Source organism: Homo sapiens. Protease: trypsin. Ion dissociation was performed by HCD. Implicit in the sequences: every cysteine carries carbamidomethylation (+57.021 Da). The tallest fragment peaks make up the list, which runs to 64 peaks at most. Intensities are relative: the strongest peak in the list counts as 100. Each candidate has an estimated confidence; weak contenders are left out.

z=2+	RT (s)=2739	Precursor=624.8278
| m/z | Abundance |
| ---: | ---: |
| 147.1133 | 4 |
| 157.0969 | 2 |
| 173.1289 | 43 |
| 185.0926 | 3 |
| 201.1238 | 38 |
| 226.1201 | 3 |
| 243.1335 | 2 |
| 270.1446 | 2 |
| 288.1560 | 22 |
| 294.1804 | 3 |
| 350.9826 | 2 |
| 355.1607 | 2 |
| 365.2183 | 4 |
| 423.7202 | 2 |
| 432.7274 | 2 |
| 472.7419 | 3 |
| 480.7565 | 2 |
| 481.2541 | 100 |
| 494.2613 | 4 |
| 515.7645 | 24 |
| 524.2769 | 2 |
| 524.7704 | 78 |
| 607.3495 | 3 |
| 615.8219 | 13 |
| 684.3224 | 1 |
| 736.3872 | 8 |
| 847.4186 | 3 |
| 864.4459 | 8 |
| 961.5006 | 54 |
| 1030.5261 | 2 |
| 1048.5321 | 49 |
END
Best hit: SLSPQELQ[Deamidated]AFK
P(correct): 99%
Modified residues: deamidation on Q8 | Formula: C56H89N13O19 | Precursor mass error: +1.0 ppm | Intensity explained: 99% | Precursor neutral mass: 1247.641 Da
Assignments: 147.1133 -> y1 | 157.0969 -> int. SP-CO | 173.1289 -> a2 | 185.0926 -> int. SP | 201.1238 -> b2 | 226.1201 -> int. PQ | 243.1335 -> int. EL | 270.1446 -> b3-H2O | 288.1560 -> b3 | 294.1804 -> y2 | 355.1607 -> int. PQE | 365.2183 -> y3 | 423.7202 -> y7-H2O^2 | 432.7274 -> y7^2 | 472.7419 -> y8-NH3^2 | 481.2541 -> y8^2 | 494.2613 -> y4 | 515.7645 -> y9-H2O^2 | 524.7704 -> y9^2 | 607.3495 -> y5 | 615.8219 -> precursor-H2O^2 | 736.3872 -> y6 | 847.4186 -> y7-NH3 | 864.4459 -> y7 | 961.5006 -> y8 | 1030.5261 -> y9-H2O | 1048.5321 -> y9